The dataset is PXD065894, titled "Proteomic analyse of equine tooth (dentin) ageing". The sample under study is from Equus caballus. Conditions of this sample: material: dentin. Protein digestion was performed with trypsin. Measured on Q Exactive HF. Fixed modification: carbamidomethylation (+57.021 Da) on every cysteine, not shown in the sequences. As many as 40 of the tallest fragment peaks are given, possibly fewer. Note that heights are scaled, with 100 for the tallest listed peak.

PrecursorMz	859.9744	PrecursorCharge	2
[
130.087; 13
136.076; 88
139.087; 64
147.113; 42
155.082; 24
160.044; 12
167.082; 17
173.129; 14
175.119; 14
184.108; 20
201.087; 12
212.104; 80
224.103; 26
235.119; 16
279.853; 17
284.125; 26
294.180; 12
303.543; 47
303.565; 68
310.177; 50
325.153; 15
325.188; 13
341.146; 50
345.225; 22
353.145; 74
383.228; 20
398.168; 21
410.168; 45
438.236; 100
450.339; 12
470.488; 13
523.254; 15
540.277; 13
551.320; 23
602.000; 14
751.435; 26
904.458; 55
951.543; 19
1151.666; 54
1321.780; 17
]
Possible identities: none found